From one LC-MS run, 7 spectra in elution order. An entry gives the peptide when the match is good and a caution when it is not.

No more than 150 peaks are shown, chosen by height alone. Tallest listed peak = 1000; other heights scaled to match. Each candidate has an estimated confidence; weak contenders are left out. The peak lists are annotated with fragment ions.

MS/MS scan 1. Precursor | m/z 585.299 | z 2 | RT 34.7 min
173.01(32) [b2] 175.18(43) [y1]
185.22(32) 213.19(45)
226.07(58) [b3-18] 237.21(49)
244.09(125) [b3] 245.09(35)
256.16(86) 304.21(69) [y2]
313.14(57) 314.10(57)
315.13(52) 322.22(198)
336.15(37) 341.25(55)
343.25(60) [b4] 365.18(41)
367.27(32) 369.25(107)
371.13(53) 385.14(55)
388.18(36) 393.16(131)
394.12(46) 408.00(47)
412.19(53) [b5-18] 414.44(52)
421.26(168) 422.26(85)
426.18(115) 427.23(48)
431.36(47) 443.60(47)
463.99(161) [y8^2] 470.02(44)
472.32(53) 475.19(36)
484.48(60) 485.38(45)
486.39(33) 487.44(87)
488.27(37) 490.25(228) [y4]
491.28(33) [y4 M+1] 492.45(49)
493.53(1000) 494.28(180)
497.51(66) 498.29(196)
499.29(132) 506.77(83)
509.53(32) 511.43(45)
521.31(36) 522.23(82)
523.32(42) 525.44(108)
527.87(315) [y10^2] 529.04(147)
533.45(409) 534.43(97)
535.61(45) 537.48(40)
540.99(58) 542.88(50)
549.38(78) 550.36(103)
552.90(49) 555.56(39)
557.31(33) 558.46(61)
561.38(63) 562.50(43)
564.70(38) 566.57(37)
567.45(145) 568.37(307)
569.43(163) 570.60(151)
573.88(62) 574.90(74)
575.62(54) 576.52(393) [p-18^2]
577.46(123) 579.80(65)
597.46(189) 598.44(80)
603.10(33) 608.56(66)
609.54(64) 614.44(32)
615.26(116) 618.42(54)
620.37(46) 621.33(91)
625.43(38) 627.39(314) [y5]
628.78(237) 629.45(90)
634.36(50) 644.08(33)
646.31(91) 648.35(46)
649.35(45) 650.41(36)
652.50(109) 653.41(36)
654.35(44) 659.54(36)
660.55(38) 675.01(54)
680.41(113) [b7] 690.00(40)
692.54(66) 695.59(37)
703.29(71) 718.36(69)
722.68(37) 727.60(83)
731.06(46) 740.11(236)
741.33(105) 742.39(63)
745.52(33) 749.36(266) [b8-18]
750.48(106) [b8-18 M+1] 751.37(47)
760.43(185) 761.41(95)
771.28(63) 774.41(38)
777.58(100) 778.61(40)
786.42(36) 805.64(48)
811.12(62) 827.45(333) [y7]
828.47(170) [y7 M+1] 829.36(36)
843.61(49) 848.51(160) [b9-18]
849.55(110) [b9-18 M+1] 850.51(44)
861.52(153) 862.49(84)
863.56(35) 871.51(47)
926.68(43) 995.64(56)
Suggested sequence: DGAVSIHSVER
ID confidence: almost certain, 99%

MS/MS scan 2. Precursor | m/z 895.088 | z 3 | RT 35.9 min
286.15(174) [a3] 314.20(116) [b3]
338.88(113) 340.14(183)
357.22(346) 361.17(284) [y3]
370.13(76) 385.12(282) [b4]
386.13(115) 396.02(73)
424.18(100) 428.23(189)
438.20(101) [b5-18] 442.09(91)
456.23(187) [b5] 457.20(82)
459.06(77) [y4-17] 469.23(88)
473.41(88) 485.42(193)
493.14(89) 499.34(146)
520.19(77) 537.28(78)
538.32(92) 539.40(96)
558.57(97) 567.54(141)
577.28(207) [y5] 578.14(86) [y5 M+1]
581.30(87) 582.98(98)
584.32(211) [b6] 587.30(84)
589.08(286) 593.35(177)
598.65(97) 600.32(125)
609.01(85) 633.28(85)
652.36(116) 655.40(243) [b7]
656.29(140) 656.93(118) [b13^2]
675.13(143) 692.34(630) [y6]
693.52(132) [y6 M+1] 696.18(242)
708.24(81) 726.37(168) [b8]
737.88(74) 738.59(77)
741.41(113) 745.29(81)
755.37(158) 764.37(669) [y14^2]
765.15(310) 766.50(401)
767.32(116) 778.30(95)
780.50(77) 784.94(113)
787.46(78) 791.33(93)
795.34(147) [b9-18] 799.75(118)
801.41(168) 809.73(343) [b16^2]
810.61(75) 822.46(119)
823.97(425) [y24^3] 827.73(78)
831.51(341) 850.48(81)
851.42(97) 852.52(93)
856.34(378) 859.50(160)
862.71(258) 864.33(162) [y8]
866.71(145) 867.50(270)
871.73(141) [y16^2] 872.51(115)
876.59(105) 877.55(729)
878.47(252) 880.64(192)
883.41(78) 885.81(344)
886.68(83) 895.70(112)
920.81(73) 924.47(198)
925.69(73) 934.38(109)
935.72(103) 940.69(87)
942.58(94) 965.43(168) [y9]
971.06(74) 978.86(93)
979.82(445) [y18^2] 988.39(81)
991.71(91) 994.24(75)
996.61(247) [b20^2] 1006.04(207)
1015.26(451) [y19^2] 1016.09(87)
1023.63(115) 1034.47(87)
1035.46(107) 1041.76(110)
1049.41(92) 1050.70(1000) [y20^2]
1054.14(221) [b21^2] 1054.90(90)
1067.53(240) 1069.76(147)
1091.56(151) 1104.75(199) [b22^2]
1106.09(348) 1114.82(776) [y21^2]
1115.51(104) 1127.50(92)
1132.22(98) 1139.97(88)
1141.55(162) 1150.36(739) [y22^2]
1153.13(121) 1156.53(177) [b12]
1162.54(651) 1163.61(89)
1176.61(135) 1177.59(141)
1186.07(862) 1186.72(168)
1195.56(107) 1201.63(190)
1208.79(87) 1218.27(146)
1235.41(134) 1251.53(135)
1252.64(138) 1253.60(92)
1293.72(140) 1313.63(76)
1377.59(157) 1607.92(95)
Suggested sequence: VDVAAQAASEVDRPAHTTGN(deam)DTDKDV
ID confidence: almost certain, 98%

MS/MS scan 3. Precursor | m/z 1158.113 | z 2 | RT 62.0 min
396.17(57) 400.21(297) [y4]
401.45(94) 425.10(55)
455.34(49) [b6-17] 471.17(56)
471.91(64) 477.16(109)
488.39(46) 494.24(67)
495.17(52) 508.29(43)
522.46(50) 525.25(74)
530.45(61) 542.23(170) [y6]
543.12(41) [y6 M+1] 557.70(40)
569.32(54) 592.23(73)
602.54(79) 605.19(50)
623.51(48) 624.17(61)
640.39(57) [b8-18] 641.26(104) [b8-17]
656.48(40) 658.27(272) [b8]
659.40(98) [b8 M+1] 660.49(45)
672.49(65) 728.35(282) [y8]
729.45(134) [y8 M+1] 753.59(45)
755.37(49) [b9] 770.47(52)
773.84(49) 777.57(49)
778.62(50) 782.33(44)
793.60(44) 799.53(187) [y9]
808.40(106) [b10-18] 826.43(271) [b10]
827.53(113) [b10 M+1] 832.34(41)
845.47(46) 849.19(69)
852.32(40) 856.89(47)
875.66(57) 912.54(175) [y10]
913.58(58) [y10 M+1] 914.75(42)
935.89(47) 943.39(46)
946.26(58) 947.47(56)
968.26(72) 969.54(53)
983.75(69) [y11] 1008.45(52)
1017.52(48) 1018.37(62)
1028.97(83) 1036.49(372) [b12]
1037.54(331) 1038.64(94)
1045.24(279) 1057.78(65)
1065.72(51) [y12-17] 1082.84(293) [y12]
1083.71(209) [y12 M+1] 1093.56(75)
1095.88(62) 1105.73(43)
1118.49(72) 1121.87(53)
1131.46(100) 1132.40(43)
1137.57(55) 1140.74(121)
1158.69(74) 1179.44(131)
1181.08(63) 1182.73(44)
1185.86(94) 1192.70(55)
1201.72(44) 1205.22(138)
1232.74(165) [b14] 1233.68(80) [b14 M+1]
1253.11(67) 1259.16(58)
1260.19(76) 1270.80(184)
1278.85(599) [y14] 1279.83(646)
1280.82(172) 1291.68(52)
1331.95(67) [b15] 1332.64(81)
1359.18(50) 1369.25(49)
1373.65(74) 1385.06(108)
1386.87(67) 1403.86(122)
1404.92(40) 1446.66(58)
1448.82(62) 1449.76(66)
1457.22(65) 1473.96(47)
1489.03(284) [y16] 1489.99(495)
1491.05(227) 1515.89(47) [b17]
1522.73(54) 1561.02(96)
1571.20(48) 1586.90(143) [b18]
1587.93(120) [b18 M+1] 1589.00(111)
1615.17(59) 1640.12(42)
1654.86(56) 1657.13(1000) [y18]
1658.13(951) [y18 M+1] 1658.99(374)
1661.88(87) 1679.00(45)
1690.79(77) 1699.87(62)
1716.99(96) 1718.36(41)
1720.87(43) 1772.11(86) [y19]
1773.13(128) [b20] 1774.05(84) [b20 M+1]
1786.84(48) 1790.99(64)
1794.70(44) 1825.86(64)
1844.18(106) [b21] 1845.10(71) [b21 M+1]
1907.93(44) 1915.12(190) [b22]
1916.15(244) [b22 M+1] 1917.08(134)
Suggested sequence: GAAGSQADPAPIPVVALAGEAAPAGR with an M+1 precursor
ID confidence: almost certain, 99%

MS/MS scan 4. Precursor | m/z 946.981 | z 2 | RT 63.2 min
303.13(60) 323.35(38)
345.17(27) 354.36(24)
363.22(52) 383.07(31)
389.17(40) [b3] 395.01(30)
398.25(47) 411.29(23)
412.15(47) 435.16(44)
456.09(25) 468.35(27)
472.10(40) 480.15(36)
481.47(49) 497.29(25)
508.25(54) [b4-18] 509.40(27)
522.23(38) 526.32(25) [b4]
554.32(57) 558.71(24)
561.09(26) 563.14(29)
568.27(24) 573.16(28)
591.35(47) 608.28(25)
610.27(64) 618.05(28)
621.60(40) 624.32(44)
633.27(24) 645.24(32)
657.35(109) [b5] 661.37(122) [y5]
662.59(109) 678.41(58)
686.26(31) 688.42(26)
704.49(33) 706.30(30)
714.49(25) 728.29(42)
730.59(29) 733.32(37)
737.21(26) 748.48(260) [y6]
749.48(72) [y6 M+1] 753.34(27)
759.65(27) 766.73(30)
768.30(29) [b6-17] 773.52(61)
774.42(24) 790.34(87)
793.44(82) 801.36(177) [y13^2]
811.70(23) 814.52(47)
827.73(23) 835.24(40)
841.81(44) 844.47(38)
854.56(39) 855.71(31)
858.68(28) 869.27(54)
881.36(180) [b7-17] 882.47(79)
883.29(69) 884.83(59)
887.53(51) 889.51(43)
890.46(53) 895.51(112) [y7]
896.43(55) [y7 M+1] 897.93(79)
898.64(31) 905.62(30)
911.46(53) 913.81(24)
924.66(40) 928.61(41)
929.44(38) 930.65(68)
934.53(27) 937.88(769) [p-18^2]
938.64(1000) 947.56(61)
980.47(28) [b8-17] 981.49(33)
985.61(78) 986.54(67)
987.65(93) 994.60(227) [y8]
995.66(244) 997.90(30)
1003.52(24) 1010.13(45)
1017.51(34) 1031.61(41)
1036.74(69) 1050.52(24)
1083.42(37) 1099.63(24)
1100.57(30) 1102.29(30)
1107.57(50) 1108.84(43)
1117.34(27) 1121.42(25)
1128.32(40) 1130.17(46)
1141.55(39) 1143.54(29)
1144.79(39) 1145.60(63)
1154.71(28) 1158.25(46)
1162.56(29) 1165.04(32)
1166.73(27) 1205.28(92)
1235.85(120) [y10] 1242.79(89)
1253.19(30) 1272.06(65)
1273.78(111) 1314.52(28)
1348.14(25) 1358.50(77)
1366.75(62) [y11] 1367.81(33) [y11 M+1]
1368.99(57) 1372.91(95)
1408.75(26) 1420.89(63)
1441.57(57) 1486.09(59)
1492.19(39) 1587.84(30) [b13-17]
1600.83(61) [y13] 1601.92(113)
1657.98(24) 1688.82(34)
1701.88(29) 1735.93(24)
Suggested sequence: QYPHMQIVFSPEFLR with an M+1 precursor
ID confidence: highly likely, 95%

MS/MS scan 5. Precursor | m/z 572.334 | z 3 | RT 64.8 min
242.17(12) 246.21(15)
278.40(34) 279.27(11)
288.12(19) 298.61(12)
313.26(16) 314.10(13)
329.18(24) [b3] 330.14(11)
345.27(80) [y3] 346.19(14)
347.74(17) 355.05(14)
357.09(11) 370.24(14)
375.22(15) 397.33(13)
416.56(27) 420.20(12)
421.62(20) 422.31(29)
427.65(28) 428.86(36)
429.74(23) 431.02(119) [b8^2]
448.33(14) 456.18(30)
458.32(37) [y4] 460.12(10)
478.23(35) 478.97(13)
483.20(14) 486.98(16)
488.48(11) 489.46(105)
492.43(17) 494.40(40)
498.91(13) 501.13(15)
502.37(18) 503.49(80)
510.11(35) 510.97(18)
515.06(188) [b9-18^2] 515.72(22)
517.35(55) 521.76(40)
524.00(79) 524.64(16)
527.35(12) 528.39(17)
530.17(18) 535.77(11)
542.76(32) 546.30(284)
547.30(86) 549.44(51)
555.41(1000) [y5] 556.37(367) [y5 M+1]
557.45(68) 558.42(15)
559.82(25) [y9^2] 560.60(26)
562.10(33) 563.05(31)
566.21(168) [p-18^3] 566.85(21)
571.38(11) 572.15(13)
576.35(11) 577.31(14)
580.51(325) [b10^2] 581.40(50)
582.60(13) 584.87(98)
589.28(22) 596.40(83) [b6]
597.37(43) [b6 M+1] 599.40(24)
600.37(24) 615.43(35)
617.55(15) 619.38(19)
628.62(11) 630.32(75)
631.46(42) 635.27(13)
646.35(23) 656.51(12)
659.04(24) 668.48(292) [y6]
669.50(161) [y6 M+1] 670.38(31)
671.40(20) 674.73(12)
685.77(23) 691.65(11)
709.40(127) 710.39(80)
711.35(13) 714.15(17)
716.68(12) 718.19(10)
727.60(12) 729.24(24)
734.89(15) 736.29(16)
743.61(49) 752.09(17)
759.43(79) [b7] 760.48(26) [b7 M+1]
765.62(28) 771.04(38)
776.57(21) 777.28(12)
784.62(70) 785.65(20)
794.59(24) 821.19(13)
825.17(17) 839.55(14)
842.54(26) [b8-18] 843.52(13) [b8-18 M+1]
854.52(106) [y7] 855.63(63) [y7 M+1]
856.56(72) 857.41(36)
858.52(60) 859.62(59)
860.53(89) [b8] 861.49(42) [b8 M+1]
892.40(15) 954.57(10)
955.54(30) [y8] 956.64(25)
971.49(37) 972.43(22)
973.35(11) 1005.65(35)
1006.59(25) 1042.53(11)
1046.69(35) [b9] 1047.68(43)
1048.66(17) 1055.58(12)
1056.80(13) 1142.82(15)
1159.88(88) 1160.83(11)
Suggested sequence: RTAPGIYTWLPLGLR with an M+1 precursor
ID confidence: almost certain, 99%

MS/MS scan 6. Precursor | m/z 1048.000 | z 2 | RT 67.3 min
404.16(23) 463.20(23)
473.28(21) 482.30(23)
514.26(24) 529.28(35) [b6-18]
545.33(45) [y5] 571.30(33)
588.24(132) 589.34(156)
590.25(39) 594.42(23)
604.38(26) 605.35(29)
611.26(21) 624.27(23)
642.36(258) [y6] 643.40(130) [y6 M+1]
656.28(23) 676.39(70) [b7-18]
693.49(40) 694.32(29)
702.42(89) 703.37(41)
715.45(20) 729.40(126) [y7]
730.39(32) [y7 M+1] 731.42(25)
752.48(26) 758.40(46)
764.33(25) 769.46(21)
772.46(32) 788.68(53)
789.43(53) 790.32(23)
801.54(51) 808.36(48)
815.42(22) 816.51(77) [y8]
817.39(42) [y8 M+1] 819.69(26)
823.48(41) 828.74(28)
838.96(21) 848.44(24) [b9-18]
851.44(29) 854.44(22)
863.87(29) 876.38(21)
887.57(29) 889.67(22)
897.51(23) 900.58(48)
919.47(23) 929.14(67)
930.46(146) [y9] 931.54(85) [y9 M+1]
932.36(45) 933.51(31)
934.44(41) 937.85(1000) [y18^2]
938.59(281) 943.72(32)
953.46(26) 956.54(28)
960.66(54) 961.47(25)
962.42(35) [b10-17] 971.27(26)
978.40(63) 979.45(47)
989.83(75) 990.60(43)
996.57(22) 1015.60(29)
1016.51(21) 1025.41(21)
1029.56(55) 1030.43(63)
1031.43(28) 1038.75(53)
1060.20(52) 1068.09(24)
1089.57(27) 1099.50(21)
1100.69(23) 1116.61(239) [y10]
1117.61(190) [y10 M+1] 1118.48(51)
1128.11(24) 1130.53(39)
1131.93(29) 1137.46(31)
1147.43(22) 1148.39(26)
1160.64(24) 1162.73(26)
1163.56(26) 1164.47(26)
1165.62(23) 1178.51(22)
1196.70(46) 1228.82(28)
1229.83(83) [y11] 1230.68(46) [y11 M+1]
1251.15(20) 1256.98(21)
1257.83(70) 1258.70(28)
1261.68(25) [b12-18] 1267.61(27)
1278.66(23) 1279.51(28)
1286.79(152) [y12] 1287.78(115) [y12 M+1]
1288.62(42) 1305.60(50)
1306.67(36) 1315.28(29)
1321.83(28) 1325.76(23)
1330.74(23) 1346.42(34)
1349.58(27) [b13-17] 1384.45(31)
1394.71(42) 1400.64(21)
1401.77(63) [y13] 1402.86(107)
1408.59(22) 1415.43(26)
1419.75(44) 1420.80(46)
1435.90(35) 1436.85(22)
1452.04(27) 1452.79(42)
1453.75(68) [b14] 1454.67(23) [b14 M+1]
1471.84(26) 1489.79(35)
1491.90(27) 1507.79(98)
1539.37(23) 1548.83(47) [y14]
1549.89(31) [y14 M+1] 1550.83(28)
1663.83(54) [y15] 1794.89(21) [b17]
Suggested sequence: GYPGGN(deam)FDGIWNSSPPFGPK
ID confidence: more likely than not, 75%
Other possibilities: GYPGGNFDGIWNSSPPFGPK with an M+1 precursor, less likely, 10%; GYPGGNFDGIWN(deam)SSPPFGPK, less likely, 5%
Either deamidation, or the instrument picked a heavier isotope.

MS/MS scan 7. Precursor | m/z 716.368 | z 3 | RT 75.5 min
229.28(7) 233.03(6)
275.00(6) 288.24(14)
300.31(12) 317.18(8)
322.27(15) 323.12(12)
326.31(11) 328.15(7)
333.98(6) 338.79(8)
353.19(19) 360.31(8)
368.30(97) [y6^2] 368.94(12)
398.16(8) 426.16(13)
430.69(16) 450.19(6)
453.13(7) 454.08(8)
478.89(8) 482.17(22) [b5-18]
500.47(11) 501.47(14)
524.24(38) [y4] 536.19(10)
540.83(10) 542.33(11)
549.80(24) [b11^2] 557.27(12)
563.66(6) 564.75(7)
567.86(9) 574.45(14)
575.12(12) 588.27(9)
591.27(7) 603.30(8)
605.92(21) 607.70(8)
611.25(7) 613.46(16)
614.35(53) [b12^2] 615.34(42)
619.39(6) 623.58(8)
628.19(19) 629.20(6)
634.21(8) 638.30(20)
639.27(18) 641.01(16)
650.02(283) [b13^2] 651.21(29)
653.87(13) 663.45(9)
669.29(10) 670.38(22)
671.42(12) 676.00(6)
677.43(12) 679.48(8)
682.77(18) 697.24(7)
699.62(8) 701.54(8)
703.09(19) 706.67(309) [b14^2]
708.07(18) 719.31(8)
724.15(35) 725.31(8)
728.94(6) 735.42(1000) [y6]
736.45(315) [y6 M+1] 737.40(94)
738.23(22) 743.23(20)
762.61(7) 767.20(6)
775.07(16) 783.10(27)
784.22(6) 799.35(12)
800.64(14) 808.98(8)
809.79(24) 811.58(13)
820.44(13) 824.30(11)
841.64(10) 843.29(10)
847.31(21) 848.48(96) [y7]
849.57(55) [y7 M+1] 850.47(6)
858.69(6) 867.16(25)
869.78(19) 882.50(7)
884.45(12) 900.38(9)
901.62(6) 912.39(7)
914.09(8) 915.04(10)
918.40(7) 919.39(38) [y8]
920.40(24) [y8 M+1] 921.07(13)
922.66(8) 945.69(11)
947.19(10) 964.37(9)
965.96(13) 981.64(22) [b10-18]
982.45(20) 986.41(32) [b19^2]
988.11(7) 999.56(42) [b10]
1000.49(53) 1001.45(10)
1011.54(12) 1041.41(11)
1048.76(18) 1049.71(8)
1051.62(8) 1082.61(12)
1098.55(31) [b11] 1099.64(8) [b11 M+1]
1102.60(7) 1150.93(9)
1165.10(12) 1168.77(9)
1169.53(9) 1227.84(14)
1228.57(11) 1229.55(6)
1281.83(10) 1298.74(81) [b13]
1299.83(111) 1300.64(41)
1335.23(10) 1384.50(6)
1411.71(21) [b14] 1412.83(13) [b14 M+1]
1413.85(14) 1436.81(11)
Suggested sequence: EGALELEGTVVEALPNAMFR with an M+1 precursor
ID confidence: almost certain, 99%

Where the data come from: organism=Cutibacterium granulosum DSM 20700. Digest: trypsin. Which instrument and fragmentation? Orbitrap Fusion Lumos and CID. Low-resolution MS/MS; allow 0.5 m/z on fragment masses.